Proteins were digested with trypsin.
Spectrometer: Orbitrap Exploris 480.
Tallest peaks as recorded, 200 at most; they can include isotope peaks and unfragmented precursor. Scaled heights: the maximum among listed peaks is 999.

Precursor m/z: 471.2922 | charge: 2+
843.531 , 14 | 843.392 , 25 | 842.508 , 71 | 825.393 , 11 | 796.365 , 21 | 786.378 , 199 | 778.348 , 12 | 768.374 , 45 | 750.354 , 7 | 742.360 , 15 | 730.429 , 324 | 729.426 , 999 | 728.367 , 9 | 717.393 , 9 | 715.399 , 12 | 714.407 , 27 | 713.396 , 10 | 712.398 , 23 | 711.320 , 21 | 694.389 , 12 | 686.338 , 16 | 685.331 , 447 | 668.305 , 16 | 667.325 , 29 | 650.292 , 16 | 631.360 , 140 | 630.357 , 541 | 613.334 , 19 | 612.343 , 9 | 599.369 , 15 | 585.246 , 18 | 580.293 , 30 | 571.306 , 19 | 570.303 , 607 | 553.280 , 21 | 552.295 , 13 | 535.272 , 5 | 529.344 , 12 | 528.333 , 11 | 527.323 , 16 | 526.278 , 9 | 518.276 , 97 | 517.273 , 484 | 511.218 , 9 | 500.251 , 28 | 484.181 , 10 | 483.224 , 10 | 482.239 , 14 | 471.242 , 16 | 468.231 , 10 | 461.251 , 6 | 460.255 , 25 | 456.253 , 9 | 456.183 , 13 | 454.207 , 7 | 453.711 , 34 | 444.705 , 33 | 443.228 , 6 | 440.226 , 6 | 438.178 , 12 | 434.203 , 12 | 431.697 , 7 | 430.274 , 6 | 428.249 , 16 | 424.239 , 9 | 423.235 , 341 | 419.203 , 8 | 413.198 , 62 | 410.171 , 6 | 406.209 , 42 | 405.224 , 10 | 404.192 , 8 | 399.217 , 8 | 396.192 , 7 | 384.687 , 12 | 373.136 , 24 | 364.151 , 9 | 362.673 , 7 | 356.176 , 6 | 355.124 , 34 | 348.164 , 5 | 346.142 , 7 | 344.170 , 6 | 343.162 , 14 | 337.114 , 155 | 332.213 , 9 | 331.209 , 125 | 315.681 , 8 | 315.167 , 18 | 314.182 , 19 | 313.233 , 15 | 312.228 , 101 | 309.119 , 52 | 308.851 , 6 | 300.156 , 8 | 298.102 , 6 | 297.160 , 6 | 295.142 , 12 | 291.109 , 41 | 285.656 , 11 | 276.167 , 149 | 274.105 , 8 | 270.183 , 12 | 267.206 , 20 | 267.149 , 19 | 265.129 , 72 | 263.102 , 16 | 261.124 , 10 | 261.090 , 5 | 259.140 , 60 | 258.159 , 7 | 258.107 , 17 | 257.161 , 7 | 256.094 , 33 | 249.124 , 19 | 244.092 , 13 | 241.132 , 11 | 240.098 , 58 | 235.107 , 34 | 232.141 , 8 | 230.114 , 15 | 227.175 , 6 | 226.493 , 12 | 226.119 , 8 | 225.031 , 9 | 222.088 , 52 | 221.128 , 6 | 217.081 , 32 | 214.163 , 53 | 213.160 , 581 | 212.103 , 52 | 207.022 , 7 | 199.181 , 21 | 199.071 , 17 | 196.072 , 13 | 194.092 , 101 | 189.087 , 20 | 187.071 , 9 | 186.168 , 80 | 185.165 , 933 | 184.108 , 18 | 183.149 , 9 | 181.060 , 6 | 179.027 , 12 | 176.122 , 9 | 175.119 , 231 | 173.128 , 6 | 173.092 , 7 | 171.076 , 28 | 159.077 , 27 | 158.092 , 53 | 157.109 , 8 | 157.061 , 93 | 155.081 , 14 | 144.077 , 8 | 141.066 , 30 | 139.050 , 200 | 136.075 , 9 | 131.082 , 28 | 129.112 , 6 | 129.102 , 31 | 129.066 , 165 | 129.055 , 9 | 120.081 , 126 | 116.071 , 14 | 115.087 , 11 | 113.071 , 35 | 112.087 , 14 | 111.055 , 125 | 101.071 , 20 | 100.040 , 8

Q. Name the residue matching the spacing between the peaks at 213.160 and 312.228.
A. Observed difference: 99.068. Matching residue: valine (V). Residue mass: 99.068.

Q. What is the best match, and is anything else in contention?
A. VIVLGEGVR
Reliability: 0.99
Other possibilities: none

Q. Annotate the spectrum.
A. 729.426 (y7) | 185.165 (a2) | 213.160 (b2) | 630.357 (y6) | 517.273 (y5) | 730.429 (y7 isotope) | 175.119 (y1) | 631.360 (y6 isotope) | 331.209 (y3) | 312.228 (b3) | 518.276 (y5 isotope) | 186.168 (a2 isotope) | 842.508 (y8) | 259.140 (y5 2+) | 214.163 (b2 isotope) | 158.092 (y1-NH3) | 500.251 (y5-NH3) | 159.077 (int. GE-CO) | 460.255 (y4) | 712.398 (y7-NH3) | 613.334 (y6-NH3) | 314.182 (y3-NH3) | 313.233 (b3 isotope) | 112.087 (immonium R-NH3) | 343.162 (int. GEGV) | 244.092 (int. GEG) | 270.183 (int. VLG) | 713.396 (y7-NH3 isotope) | 332.213 (y3 isotope) | 612.343 (y6-H2O) | 176.122 (y1 isotope) | 187.071 (int. GE) | 300.156 (int. LGE) | 157.109 (y1-H2O) | 315.681 (y6 2+) | 257.161 (y2-NH3) | 443.228 (y4-NH3) | 129.112 (immonium R)